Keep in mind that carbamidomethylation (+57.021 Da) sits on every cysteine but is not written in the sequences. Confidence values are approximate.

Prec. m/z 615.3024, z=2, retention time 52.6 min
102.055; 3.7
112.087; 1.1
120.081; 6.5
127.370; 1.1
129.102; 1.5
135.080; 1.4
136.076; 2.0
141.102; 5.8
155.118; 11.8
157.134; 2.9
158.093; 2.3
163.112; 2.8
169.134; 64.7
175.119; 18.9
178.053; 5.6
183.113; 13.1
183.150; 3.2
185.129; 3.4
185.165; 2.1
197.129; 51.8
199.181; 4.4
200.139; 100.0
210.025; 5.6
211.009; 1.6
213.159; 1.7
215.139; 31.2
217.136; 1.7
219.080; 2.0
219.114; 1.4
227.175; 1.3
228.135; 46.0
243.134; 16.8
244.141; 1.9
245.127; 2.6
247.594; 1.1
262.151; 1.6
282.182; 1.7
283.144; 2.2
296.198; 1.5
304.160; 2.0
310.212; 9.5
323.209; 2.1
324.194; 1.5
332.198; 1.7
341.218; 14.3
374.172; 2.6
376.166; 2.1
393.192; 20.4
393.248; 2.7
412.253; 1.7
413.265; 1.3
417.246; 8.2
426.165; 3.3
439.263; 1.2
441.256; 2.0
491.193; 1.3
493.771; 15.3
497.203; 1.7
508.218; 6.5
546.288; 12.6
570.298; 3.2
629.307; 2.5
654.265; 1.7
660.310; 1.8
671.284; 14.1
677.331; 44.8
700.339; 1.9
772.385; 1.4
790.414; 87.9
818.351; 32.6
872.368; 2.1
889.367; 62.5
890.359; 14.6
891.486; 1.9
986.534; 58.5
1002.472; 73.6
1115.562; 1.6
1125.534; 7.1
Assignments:
112.087,imm. R-NH3
120.081,imm. F
136.076,imm. Y
158.093,y1-NH3
175.119,y1
200.139,a2
228.135,b2
244.141,y2-H2O
245.127,y2-NH3
262.151,y2
323.209,b3-H2O
324.194,b3-NH3
332.198,int IAF
341.218,b3
376.166,y3-NH3
393.192,y3
412.253,b4
426.165,int FYD
491.193,y4-NH3
497.203,int AFYD
508.218,y4
671.284,y5
818.351,y6
872.368,y7-NH3
1002.472,y8
1115.562,y9
Candidates:
1. NIIAFYDMSR (confidence 99%)
PTMs: none; Precursor error: -0.6 ppm; Cleavages seen: 9 of 9; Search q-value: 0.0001; Measured neutral mass: 1228.590 Da; Residues the ladder does not order: none
Further peaks fit a co-eluting peptide: LEPVIMELER, 2+, precursor 614.83. Ions: b2 243.134, y2 304.160, y3 417.246, y4 546.288, y5 677.331, y6 790.414, y8 986.534

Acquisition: Peptides were produced with trypsin as the protease. Acquisition details: instrument Q Exactive, fragmentation HCD.